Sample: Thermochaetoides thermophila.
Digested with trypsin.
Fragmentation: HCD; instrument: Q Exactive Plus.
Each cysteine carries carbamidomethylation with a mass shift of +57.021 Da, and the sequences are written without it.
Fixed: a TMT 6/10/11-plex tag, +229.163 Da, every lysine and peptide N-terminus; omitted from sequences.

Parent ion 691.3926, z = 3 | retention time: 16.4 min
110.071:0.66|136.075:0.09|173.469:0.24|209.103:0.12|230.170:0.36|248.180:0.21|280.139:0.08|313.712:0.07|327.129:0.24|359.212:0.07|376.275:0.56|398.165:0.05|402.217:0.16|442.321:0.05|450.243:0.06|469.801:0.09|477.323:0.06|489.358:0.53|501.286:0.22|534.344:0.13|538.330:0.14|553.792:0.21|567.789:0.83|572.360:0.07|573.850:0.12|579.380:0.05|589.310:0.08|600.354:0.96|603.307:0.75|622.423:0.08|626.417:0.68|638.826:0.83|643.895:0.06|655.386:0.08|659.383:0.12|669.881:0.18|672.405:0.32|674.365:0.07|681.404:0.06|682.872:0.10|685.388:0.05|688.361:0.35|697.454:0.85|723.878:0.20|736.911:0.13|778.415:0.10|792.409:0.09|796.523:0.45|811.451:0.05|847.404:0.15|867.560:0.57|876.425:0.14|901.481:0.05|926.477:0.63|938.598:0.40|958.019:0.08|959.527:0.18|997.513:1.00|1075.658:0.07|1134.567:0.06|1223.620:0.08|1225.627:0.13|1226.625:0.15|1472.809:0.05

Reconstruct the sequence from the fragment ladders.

A precursor at m/z 691.3926 with charge 3+ means a neutral mass of 2071.156 Da.

y-ion ladder, read starting at the C-terminus, from H2O plus a proton (19.018):
y1 376.275: +357.257 = K(+229.16)
y2 489.358: +113.083 = L/I
y3 626.417: +137.059 = H
y4 697.454: +71.037 = A
y5 796.523: +99.069 = V
y6 867.560: +71.037 = A
y7 938.598: +71.038 = A
y8 1075.658: +137.060 = H
y? 1472.809: +397.151 = unidentified residues
Intact peptide (MH+) less the final y ion: 599.35 = unidentified residues

b ions, from the N-terminus, starting at a proton (1.007):
b2 402.217: +401.210 = a gap (could be D + G, after taking off the terminal +229.16, in either order)
b3 501.286: +99.069 = V
b4 600.354: +99.068 = V
b6 811.451: +211.097 = a gap (could be N + P, in either order)
b7 926.477: +115.026 = D
b8 997.513: +71.036 = A
b9 1134.567: +137.054 = H

Putting the steps together: [gap 401.210]VV[gap 211.097]DAHAAVAHLK. This is not a full sequence. Leu and Ile weigh the same, so both are written L.

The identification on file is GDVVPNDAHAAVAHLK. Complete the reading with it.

401.210 Da is [TMT6plex]-GD, whose residues add up to 401.211.
211.097 Da is PN, whose residues add up to 211.096.
Total: 2071.158 Da calculated, 2071.156 Da from the precursor.

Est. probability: 99%
Marked peaks: 376.275 is y1, 489.358 is y2, 626.417 is y3, 313.712 is y3++, 697.454 is y4, 796.523 is y5, 867.560 is y6, 938.598 is y7, 469.801 is y7++, 1075.658 is y8, 538.330 is y8++, 573.850 is y9++, 1472.809 is y12, 736.911 is y12++, 402.217 is b2, 501.286 is b3, 600.354 is b4, 811.451 is b6, 926.477 is b7, 997.513 is b8, 1134.567 is b9, 567.789 is b9++, 603.307 is b10++, 638.826 is b11++, 688.361 is b12++, 723.878 is b13++, 792.409 is b14++, 572.360 is a4, 685.388 is precursor-H2O+++, 209.103 is int. AH, 280.139 is int. AHA, 327.129 is int. PND, 398.165 is int. PNDA, 110.071 is imm H, 230.170 is whole tag